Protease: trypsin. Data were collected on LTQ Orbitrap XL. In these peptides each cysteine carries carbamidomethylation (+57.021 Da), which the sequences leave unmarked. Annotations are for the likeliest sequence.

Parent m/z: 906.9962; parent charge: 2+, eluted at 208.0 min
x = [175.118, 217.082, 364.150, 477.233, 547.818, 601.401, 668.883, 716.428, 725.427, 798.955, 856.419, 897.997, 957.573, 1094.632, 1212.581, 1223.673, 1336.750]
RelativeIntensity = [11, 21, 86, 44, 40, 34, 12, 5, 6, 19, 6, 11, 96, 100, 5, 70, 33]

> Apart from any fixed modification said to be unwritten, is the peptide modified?
Modifications to report: none.

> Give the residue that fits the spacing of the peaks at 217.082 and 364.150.
The peaks are 147.068 apart, matching phenylalanine (F) with residue mass 147.068.

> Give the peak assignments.
175.118  y1
601.401  y5
716.428  y6
957.573  y9
1094.632  y10
547.818  y10++
1223.673  y11
1336.750  y12
668.883  y12++
725.427  y13++
798.955  y14++
217.082  b2
364.150  b3
477.233  b4
856.419  b7
1212.581  b11
897.997  p-H2O++

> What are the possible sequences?
1. SEFLLEHGAIDLIISR - confident, 99%

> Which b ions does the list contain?
b2, b3, b4, b7 and b11.

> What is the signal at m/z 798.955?
Identity of m/z 798.955: y14++ - the last 14 residues (FLLEHGAIDLIISR), charge 2+.